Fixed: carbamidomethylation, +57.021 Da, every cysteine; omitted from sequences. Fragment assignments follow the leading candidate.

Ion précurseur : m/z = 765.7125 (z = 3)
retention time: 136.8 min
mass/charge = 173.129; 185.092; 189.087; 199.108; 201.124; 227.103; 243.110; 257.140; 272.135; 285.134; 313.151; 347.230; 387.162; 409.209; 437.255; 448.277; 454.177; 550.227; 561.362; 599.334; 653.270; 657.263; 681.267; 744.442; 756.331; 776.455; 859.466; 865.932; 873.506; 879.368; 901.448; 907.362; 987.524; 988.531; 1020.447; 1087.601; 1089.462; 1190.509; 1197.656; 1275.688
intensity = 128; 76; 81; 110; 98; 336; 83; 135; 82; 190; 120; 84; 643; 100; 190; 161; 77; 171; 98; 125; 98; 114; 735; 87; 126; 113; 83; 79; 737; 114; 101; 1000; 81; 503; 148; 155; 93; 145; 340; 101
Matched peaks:
907.362  b7
873.506  y8
681.267  b5
387.162  b3
988.531  y9
227.103  internal PE
437.255  y8^2
550.227  b4
448.277  y4
1087.601  y10
1020.447  b8
1190.509  b10-18
173.129  internal IS-28
313.151  internal PSQ
879.368  a7
776.455  y7
199.108  internal PE-28
1275.688  y12
561.362  y5
201.124  internal IS
653.270  a5
1089.462  b9-18
347.230  y3
272.135  b2
189.087  internal ST
185.092  internal PS
Peptide: RDN(deam)YMPEISTVDPSQLTSIK (prob. 0.99)
Formula: C98H159N25O36S | Theoretical neutral mass: 2294.1100 Da | Mass error: +2.5 ppm | Matched intensity: 79% | Backbone bonds with an ion: 13 of 19 | Source protein: Small ribosomal subunit protein eS17 (rps-17, O01692) | Residues: 81-100 | Taxon: Caenorhabditis elegans | Measured neutral mass: 2294.116 Da

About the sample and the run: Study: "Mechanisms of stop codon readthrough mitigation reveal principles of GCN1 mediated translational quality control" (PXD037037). The study covers Caenorhabditis elegans and Homo sapiens. The enzyme used for digestion was trypsin. Acquisition details: instrument Q Exactive HF, fragmentation HCD.